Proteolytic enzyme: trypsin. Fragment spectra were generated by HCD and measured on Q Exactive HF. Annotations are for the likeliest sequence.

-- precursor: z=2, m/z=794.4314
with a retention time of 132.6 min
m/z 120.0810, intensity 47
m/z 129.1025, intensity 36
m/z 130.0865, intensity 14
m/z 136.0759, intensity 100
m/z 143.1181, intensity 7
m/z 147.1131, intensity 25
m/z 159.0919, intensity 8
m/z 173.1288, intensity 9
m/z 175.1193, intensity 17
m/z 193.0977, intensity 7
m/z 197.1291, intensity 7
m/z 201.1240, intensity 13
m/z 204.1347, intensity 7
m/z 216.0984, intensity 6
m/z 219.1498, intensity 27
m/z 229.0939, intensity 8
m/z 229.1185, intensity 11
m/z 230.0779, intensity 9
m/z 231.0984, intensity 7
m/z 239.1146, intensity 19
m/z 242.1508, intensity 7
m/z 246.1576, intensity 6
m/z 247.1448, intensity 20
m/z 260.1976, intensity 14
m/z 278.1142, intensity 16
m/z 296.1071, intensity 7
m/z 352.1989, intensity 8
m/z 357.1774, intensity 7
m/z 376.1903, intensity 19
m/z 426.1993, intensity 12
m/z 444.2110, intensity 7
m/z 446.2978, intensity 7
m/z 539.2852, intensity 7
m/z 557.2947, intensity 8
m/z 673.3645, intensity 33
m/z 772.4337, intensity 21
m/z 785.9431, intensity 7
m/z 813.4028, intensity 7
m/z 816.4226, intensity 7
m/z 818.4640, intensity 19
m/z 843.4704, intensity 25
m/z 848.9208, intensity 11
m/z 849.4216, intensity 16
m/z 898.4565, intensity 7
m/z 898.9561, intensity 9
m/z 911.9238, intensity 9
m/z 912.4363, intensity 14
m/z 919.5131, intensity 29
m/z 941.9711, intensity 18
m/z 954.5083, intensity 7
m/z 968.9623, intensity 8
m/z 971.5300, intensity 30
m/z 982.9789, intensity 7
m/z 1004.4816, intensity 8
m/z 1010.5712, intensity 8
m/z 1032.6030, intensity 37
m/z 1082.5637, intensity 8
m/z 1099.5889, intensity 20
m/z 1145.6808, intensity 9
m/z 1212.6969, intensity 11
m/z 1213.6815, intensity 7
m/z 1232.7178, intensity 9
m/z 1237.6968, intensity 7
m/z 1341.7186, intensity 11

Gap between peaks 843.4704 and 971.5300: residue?
A gap of 128.0596 fits glutamine (Q), residue mass 128.0586.

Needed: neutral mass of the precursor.
The calculation (m/z − 1.00728) × 2 returns 1586.848 Da.

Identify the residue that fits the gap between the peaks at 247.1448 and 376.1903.
Gap 129.0455: glutamate (E), residue mass 129.0426.

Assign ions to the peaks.
175.12: y1
246.16: y2
673.36: y6
772.43: y7
843.47: y8
971.53: y9
1099.59: y10
1341.72: y12
247.14: b2
376.19: b3
816.42: b7
954.51: b9-H2O
1082.56: b10-H2O
219.15: a2
120.08: F immonium

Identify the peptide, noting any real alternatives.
{"FVELQQAVGQELAR": "98%"}

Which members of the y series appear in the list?
y1, y2, y6, y7, y8, y9, y10 and y12.

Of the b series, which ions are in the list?
b2, b3 and b7.

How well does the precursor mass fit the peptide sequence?
+4.1 ppm, based on a calculated m/z of 794.4281.